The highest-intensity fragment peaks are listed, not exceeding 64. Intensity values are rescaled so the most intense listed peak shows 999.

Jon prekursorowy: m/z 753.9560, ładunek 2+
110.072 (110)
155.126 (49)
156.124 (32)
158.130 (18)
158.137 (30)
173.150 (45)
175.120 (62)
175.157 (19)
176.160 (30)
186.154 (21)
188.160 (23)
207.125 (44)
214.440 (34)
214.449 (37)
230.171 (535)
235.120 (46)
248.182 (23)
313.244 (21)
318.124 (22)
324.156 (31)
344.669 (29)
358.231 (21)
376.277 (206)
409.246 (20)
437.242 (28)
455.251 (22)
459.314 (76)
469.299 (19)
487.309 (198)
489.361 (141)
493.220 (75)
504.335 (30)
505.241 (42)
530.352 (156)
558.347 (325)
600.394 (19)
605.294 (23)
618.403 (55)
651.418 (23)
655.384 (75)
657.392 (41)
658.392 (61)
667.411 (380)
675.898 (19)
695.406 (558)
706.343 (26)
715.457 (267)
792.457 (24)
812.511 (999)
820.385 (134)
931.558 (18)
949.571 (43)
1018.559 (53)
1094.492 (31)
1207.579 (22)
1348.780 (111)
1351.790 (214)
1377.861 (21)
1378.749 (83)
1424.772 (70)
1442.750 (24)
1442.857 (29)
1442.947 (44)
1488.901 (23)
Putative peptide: (+42.01)-SK(+229.16)AHPPELK(+229.16) (confidence 99%)
Mods: acetylation on the N-terminus, a TMT 6/10/11-plex tag on K2 and a TMT 6/10/11-plex tag on K9
Monoisotopic mass: 1505.8972 Da
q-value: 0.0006
Peak labels:
110.072 (110) Imm-H
155.126 (49) unassigned
156.124 (32) unassigned
158.130 (18) unassigned
158.137 (30) unassigned
173.150 (45) unassigned
175.120 (62) unassigned
175.157 (19) unassigned
176.160 (30) unassigned
186.154 (21) unassigned
188.160 (23) unassigned
207.125 (44) HP-28 internal
214.440 (34) unassigned
214.449 (37) unassigned
230.171 (535) cleaved tag
235.120 (46) HP internal
248.182 (23) unassigned
313.244 (21) unassigned
318.124 (22) unassigned
324.156 (31) PPE internal
344.669 (29) unassigned
358.231 (21) y4^2
376.277 (206) y1
409.246 (20) unassigned
437.242 (28) PPEL internal
455.251 (22) unassigned
459.314 (76) a2
469.299 (19) b2-18
487.309 (198) b2
489.361 (141) y2
493.220 (75) unassigned
504.335 (30) unassigned
505.241 (42) unassigned
530.352 (156) a3
558.347 (325) b3
600.394 (19) y3-18
605.294 (23) unassigned
618.403 (55) y3
651.418 (23) unassigned
655.384 (75) unassigned
657.392 (41) unassigned
658.392 (61) unassigned
667.411 (380) a4
675.898 (19) unassigned
695.406 (558) b4
706.343 (26) unassigned
715.457 (267) y4
792.457 (24) b5
812.511 (999) y5
820.385 (134) unassigned
931.558 (18) y6-18
949.571 (43) y6
1018.559 (53) b7
1094.492 (31) unassigned
1207.579 (22) unassigned
1348.780 (111) unassigned
1351.790 (214) unassigned
1377.861 (21) y8
1378.749 (83) unassigned
1424.772 (70) unassigned
1442.750 (24) unassigned
1442.857 (29) unassigned
1442.947 (44) unassigned
1488.901 (23) unassigned

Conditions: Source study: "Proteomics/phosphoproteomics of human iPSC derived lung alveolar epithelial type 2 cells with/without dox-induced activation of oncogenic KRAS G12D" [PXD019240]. Biological source: Homo sapiens. Experimental condition: strain: iPSC line with NKX2-1 GFP and SFTPC tdTomato reporters; material: iPSC-derived alveolar epithelial type 2 cells; genotype: doxycycline-inducible KRAS G12D in AAVS1; extract: whole proteome; tmt mix: doxycycline vs vehicle. The protease here was trypsin. The experiment used Q Exactive HF-X as its mass spectrometer. Where isotope peaks gave a fragment's charge, it was converted to its singly charged m/z.